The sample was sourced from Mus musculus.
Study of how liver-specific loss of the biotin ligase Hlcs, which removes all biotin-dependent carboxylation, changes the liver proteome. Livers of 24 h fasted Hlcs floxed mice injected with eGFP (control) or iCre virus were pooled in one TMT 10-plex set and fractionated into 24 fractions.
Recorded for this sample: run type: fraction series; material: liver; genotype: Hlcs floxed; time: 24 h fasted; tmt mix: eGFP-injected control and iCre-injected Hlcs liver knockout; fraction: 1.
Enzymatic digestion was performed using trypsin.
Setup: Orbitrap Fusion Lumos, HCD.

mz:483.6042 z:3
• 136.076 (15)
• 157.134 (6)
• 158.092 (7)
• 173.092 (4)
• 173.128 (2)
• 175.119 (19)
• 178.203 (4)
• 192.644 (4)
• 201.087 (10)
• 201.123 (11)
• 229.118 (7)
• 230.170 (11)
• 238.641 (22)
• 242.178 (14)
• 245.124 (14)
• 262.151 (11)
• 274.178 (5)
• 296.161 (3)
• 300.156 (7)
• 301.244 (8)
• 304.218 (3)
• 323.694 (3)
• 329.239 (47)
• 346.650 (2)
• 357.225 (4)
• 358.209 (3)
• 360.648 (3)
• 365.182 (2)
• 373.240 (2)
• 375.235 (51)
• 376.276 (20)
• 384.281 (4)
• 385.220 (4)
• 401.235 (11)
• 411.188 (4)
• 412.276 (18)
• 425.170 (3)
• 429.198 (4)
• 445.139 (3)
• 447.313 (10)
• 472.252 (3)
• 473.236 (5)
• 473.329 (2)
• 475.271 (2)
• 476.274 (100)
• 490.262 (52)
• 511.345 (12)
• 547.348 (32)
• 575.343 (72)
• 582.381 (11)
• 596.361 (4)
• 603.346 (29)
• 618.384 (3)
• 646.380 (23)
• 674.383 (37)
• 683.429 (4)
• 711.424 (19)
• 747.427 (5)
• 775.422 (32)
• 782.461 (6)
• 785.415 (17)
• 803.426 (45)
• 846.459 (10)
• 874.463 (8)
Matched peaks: 158.092: y1-NH3, 173.092: internal AE-CO, 173.128: internal IS-CO, 175.119: y1, 201.087: internal AE, 201.123: internal IS, 229.118: internal LD, 230.170: cleaved tag, 245.124: y2-NH3, 262.151: y2, 300.156: internal VAE, 301.244: a1, 329.239: b1, 357.225: y3-H2O, 358.209: y3-NH3, 375.235: y3, 412.276: b2-CH4SO, 429.198: internal EALD, 472.252: y4-H2O, 473.236: y4-NH3, 476.274: b2, 490.262: y4, 511.345: b3-CH4SO, 547.348: a3, 575.343: b3, 582.381: b4-CH4SO, 603.346: y5, 618.384: a4, 646.380: b4, 674.383: y6, 711.424: b5-CH4SO, 747.427: a5, 775.422: b5, 782.461: b6-CH4SO, 785.415: y7-H2O, 803.426: y7, 846.459: b6, 874.463: y8
Proposed peptide: [+229.1629]-VM[+15.9949]VAEALDISR, 99%
Elemental formula: C59[13C]4H110N15[15N]O20S
Share of listed intensity explained: 83%
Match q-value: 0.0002
Protein: Succinate--CoA ligase [GDP-forming] subunit beta, mitochondrial (Suclg2, Q9Z2I8)
Location: 141-151
Taxon: Mus musculus
Measured neutral mass: 1447.791 Da
Order not shown by the fragments: none